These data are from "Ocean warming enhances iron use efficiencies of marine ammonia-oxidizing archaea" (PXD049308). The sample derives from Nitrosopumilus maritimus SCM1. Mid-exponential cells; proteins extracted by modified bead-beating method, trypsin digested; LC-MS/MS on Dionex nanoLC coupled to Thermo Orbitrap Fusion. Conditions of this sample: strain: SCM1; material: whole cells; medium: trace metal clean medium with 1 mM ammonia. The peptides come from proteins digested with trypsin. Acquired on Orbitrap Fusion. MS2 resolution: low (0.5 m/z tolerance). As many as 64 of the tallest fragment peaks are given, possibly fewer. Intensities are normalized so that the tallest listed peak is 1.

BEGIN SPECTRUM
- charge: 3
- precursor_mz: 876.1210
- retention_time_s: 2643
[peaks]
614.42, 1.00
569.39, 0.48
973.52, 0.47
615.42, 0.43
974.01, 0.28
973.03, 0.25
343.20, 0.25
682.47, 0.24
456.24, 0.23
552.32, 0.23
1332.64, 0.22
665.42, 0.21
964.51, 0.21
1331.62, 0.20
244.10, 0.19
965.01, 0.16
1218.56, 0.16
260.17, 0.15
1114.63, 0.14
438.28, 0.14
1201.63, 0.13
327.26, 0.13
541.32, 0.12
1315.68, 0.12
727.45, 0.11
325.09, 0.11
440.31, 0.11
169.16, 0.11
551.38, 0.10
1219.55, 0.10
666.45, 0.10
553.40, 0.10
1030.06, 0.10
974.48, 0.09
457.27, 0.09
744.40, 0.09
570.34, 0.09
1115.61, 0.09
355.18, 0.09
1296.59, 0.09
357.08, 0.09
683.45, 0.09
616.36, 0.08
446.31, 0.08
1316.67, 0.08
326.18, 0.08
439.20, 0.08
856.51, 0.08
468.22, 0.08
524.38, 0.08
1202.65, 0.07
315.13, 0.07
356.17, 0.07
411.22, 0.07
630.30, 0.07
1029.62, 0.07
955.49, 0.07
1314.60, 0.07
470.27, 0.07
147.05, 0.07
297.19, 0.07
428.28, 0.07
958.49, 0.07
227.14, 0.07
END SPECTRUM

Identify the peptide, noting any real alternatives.
ENVLLIPATSSGENSGSNEIPAWIK 99%

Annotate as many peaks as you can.
147.05 y1, 227.14 b2-NH3, 244.10 b2, 260.17 y2, 315.13 a3, 325.09 b3-H2O, 343.20 b3, 438.28 b4-H2O, 446.31 y3, 456.24 b4, 457.27 b4 iso1, 541.32 a5, 551.38 b5-H2O, 552.32 b5-NH3, 553.40 b5-NH3 iso1, 569.39 b5, 570.34 b5 iso1, 614.42 y5, 615.42 y5 iso1, 665.42 b6-NH3, 666.45 b6-NH3 iso1, 682.47 b6, 683.45 b6 iso1, 727.45 y6, 856.51 y7, 973.03 y19^2, 1029.62 y20^2, 1114.63 y10, 1115.61 y10 iso1, 1201.63 y11, 1202.65 y11 iso1, 1315.68 y12, 1316.67 y12 iso1

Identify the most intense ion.
The identity of the m/z 614.42 peak is y5: the last 5 residues (PAWIK), charge 1+.